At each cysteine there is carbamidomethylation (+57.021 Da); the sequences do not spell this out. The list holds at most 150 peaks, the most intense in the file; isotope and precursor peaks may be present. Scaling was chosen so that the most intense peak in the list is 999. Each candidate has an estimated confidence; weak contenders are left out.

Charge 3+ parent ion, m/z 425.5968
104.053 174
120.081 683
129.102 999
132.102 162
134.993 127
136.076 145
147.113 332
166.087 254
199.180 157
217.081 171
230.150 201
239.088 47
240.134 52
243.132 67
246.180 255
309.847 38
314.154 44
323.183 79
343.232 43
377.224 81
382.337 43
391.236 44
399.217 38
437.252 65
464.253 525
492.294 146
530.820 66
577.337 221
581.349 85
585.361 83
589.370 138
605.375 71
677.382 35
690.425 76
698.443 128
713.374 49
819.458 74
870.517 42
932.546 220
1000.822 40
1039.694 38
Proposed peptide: LTKLELLSMVK, secure
Molecular formula: C58H107N13O16S
Monoisotopic mass: 1273.7679 Da
Explained intensity: 53%
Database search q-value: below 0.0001
From protein: Acidic leucine-rich nuclear phosphoprotein 32-related protein 2 (T19H12.2, O01615)
Taxon: Caenorhabditis elegans
Measured neutral mass: 1273.769 Da
Ion assignments:
| m/z | ion |
|---|---|
| 104.053 | M immonium |
| 129.102 | y(1)-H2O |
| 147.113 | y(1) |
| 246.180 | y(2) |
| 343.232 | b(3) |
| 377.224 | y(3) |
| 464.253 | y(4) |
| 530.820 | y(9) 2+ |
| 577.337 | y(5) |
| 581.349 | y(10) 2+ |
| 585.361 | b(5) |
| 690.425 | y(6) |
| 698.443 | b(6) |
| 819.458 | y(7) |
| 932.546 | y(8) |

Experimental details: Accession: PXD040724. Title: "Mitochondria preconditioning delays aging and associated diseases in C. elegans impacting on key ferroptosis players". Source organism: Caenorhabditis elegans. Conditions of this sample: material: whole worms; extract: tryptic digest of worm lysate. Peptides were generated by digestion with trypsin. The experiment used Q Exactive as its mass spectrometer.